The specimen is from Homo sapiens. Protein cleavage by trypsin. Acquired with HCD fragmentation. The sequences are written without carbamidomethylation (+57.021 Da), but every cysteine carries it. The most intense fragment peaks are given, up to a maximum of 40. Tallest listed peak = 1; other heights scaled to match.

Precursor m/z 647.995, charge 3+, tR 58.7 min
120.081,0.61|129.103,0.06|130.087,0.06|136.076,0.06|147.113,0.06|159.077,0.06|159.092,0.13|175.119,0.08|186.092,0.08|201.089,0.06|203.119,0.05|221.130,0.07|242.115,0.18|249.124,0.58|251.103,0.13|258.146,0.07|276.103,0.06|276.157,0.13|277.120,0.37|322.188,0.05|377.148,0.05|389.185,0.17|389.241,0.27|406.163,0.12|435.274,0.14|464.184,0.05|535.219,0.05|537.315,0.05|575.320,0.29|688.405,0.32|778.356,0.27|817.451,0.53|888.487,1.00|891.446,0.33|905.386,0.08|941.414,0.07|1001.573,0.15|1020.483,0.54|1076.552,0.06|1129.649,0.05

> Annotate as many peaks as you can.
[(147.113, "y1"), (276.157, "y2"), (389.241, "y3"), (575.320, "y4"), (688.405, "y5"), (817.451, "y6"), (888.487, "y7"), (1001.573, "y8"), (159.077, "b2"), (941.414, "b9"), (129.103, "y1-H2O"), (130.087, "y1-NH3"), (258.146, "y2-H2O"), (242.115, "b3-H2O"), (389.185, "b4-H2O"), (201.089, "int. AE"), (221.130, "int. TF-CO"), (249.124, "int. TF"), (276.103, "int. M(+15.99)Q"), (377.148, "int. TM(+15.99)Q"), (464.184, "int. STM(+15.99)Q"), (120.081, "imm(F)"), (159.092, "imm(W)")]

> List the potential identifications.
1. ASTFASTM(+15.99)QLAELWLEK, probability 99%

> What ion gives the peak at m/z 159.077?
m/z 159.077 is identified as b2, representing the first 2 residues (AS), charge 1+.

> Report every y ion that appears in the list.
y1, y2, y3, y4, y5, y6, y7 and y8.